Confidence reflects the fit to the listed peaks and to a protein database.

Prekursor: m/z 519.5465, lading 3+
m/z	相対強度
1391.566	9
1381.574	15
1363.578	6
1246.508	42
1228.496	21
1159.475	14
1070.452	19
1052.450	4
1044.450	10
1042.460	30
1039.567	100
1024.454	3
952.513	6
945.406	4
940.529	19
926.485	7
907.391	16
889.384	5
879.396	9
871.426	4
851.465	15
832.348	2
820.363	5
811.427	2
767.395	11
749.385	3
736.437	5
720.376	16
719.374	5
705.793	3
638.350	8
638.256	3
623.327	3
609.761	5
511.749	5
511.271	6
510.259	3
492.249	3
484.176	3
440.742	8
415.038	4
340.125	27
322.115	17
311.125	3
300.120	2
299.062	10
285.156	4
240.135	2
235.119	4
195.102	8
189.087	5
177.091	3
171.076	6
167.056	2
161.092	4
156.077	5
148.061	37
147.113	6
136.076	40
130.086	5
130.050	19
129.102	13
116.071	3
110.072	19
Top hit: SDHPSGGSYRDSYE
Conf.: 0.99
Modified residues: none; Theoretical neutral mass: 1555.6175 Da; Precursor mass error: +0.1 ppm; Explained intensity: 37%; Backbone bonds with an ion: 7 of 13; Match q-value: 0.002; Order not fixed by the main ion series: S1-H3, P4-G7, Y9-R10
Peak labels: y1 (148.061); y2 (311.125); y6 (832.348); b3 (340.125); b7 (638.256); b10 (1044.450); b11 (1159.475); b12 (1246.508); y1-H2O (130.050); b3-H2O (322.115); b12-H2O (1228.496); b13-H2O (1391.566); Imm-H (110.072); Imm-Y (136.076)

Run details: Source organism: Homo sapiens. Survey of the MHC class I immunopeptidome of primary high-grade serous ovarian cancer tumors to find tumor-specific antigens, including those from non-exonic and aberrantly expressed sequences. Each tumor was analysed separately, with some tumors injected twice; there are no treatment or control groups. Sample conditions: material: ovarian tumor tissue; clinical group: high-grade serous ovarian carcinoma; extract: MHC class I immunoprecipitated peptides (W6/32). No digest: the peptides were measured without adding a protease. What were the spectra measured on? Q Exactive HF.